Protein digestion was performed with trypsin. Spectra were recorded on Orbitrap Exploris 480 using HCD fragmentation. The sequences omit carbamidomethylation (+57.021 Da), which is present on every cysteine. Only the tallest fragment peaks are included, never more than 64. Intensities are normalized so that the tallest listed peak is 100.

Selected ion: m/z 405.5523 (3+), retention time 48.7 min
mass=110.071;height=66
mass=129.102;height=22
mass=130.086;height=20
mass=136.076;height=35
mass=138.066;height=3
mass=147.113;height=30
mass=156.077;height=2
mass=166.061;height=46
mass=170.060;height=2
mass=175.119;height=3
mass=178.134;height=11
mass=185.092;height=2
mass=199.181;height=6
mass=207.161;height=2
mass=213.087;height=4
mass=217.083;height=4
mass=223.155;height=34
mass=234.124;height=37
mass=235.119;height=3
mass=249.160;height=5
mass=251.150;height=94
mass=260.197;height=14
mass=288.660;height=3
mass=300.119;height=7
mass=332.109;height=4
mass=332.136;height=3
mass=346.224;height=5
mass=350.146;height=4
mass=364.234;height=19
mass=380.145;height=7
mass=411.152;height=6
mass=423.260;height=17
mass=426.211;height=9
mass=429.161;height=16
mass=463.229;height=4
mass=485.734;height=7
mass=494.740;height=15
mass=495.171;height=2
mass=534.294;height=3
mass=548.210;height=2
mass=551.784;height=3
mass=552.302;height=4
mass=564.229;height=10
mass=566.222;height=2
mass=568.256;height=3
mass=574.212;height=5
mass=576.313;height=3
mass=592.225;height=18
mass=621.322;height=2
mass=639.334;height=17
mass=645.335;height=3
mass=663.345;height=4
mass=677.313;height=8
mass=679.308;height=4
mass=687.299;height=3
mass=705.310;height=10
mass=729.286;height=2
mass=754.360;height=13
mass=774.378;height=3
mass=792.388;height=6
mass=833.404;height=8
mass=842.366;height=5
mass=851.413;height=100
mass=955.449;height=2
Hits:
* LLHPDSEYLK (99%)
Mods: none; Chemical formula: C56H87N13O17; Theoretical neutral mass: 1213.6343 Da; Mass error: +0.6 ppm; Matched intensity: 80%; Cleavages seen: 8 of 9; Neutral mass: 1213.635 Da; Order not shown by the fragments: none
Annotated peaks:
| m/z | ion |
|---|---|
| 147.113 | y(1) |
| 260.197 | y(2) |
| 423.260 | y(3) |
| 552.302 | y(4) |
| 639.334 | y(5) |
| 754.360 | y(6) |
| 851.413 | y(7) |
| 426.211 | y(7)(2+) |
| 494.740 | y(8)(2+) |
| 364.234 | b(3) |
| 576.313 | b(5) |
| 288.660 | b(5)(2+) |
| 663.345 | b(6) |
| 792.388 | b(7) |
| 955.449 | b(8) |
| 129.102 | y(1)-H2O |
| 130.086 | y(1)-NH3 |
| 534.294 | y(4)-H2O |
| 621.322 | y(5)-H2O |
| 833.404 | y(7)-H2O |
| 485.734 | y(8)-H2O(2+) |
| 346.224 | b(3)-H2O |
| 645.335 | b(6)-H2O |
| 774.378 | b(7)-H2O |
| 199.181 | a(2) |
| 185.092 | int(PD-CO) |
| 213.087 | int(PD) |
| 217.083 | int(SE) |
| 223.155 | int(LH-CO) |
| 235.119 | int(HP) |
| 251.150 | int(LH) |
| 300.119 | int(PDS) |
| 332.109 | int(DSE) |
| 350.146 | int(HPD) |
| 380.145 | int(SEY) |
| 429.161 | int(PDSE) |
| 463.229 | int(LHPD) |
| 495.171 | int(DSEY) |
| 592.225 | int(PDSEY) |
| 705.310 | int(PDSEYL) |
| 110.071 | imm H |
| 136.076 | imm Y |